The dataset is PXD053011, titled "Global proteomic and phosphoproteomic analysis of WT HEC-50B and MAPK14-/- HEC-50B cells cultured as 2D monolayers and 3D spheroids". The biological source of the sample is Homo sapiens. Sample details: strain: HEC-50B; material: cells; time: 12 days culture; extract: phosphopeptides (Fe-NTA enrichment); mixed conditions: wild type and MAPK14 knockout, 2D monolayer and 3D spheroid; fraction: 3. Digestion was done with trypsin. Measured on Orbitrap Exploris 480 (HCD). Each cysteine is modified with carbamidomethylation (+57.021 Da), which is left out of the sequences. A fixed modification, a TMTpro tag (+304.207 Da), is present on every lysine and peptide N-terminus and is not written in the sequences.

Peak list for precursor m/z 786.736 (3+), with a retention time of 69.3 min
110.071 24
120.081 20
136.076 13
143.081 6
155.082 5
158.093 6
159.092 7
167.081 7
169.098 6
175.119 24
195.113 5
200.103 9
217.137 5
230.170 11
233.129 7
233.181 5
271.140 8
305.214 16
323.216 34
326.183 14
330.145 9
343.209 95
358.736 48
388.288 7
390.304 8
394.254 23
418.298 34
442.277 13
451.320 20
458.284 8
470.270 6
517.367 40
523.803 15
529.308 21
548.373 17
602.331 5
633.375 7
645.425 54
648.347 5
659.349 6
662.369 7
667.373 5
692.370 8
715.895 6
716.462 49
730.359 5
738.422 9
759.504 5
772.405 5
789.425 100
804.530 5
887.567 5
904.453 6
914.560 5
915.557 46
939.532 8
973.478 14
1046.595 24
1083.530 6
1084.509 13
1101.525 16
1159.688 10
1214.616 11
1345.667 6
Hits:
#1 LVQAAQMLQS[Phospho]DPYSVPAR	near certain, 99%
Mods: phosphorylation on S10
Intensity explained: 64%
Taxon: Homo sapiens
Precursor neutral mass: 2357.186 Da
Marked peaks: 136.076 is Imm-Y | 143.081 is internal AA | 158.093 is y1-NH3 | 169.098 is internal PA | 175.119 is y1 | 200.103 is internal QA | 271.140 is internal QAA | 305.214 is intact tag | 326.183 is y3-NH3 | 343.209 is y3 | 390.304 is a1 | 418.298 is b1 | 442.277 is y4 | 517.367 is b2 | 529.308 is y5 | 645.425 is b3 | 692.370 is y6 | 716.462 is b4 | 772.405 is y7-NH3 | 789.425 is y7 | 887.567 is a6 | 904.453 is y8 | 915.557 is b6 | 973.478 is y9-H3PO4 | 1046.595 is b7 | 1101.525 is y10-H3PO4 | 1159.688 is b8 | 1214.616 is y11-H3PO4 | 1345.667 is y12-H3PO4